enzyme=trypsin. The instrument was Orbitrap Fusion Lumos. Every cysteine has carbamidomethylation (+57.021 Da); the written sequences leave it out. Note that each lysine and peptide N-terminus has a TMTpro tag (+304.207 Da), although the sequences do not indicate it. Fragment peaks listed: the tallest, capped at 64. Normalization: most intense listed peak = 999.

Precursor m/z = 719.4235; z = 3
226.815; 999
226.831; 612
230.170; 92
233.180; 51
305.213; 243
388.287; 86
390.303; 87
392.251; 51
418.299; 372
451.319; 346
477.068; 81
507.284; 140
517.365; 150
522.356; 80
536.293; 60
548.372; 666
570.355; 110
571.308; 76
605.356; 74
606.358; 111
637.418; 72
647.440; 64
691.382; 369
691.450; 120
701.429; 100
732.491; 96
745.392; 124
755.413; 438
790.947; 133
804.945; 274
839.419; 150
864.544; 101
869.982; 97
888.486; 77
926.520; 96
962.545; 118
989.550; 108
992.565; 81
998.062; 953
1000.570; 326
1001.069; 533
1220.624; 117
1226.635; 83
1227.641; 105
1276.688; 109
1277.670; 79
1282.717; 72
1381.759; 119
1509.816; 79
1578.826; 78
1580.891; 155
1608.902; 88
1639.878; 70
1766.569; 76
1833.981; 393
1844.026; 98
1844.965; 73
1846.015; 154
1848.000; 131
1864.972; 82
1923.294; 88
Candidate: IVSNTGALALDQVPK with a sodium ion in place of a proton (+21.982 Da) (unlocalised) (prob. 0.90)
From protein: Dihydrolipoyl dehydrogenase (lpdA, Q6MJP0)
Location: 163-177
Organism: Bdellovibrio bacteriovorus
Precursor neutral mass: 2155.249 Da
Ions assigned:
| m/z | ion |
|---|---|
| 305.213 | whole tag |
| 390.303 | a1 |
| 418.299 | b1 |
| 451.319 | y1 |
| 517.365 | b2 |
| 548.372 | y2 |
| 605.356 | y8 2+ |
| 647.440 | y3 |
| 869.982 | y14 2+ |
| 1381.759 | b11 |
| 1509.816 | b12 |
| 1639.878 | y13 |